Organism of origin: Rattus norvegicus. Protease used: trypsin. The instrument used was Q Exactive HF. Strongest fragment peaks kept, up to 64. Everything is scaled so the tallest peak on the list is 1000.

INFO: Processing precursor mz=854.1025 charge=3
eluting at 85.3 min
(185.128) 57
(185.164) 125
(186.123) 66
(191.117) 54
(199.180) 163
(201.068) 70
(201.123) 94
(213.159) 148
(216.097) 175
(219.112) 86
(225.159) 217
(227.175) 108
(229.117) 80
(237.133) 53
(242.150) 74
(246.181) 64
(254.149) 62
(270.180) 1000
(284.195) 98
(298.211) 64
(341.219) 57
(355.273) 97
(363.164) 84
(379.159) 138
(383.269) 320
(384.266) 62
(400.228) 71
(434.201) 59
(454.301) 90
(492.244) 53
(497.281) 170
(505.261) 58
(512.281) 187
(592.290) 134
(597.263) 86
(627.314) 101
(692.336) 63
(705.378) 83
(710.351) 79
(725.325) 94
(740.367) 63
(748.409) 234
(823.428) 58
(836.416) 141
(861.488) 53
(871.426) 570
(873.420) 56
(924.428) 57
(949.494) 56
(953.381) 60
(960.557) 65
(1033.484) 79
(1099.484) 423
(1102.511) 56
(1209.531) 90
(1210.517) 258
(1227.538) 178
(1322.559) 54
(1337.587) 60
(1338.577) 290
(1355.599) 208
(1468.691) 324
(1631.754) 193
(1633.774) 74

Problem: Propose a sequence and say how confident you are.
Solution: GLVLIAFSQYLQQC[+125.0477]PFDEHVK
Estimated confidence: 0.99

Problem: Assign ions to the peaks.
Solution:
185.128,internal-IA
185.164,internal-LV-28
191.117,internal-AF-28
199.180,internal-LI-28
213.159,internal-LV
216.097,internal-SQ
219.112,internal-AF
227.175,internal-LI
237.133,internal-HV
242.150,internal-LQ
246.181,y2
270.180,b3
298.211,internal-LIA
363.164,internal-FSQ
379.159,internal-SQY
383.269,b4
434.201,internal-AFSQ
492.244,internal-SQYL
512.281,y4
627.314,y5
725.325,internal-PFDEHV
871.426,y7
1099.484,y8
1209.531,y9-18
1210.517,y9-17
1227.538,y9
1337.587,y10-18
1338.577,y10-17
1355.599,y10
1468.691,y11
1631.754,y12

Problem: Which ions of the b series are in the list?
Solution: b3 and b4.

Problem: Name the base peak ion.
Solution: Assignment for m/z 270.180: b3, i.e. the first 3 residues (GLV), charge 1+.